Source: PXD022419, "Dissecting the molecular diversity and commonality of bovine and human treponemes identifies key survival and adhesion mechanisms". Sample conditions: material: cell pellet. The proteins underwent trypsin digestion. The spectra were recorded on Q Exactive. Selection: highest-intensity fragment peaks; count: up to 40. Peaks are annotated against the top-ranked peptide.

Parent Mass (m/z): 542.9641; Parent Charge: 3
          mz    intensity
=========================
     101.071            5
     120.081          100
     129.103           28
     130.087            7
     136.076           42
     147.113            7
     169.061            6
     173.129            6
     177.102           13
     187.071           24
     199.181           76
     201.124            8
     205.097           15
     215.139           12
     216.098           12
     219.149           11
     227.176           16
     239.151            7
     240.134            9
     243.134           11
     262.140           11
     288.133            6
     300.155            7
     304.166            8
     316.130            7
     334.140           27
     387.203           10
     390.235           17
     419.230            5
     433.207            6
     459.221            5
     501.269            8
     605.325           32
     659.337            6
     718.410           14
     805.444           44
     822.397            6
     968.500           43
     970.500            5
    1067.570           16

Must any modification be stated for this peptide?
No reportable modification.

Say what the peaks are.
147.113: y1+
262.140: y2+
390.235: y3+
605.325: y5+
718.410: y6+
805.444: y7+
968.500: y8+
1067.570: y9+
227.176: b2+
129.103: y1-H2O+
130.087: y1-NH3+
501.269: y4-NH3+
199.181: a2+
169.061: EG-H2O internal
173.129: SL-CO internal
177.102: GF-CO internal
187.071: EG internal
201.124: SL internal
205.097: GF internal
215.139: LE-CO internal
216.098: SQ internal
243.134: LE internal
300.155: LEG internal
304.166: GFV internal
316.130: EGF-H2O internal
334.140: EGF internal
433.207: EGFV internal
459.221: SQKD internal
101.071: imm. Q
120.081: imm. F
136.076: imm. Y

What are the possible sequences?
LLEGFVYSLSQKDK (prob. 99%)

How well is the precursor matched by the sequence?
The m/z should be 542.9628 in theory, so the error is +2.5 ppm.

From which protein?
Selenium metabolism protein YedF (yedF, A0A0B7GUF4, Treponema phagedenis), residues 107 to 120.

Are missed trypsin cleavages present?
Uncut after K12; total 1.

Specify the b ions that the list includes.
b2.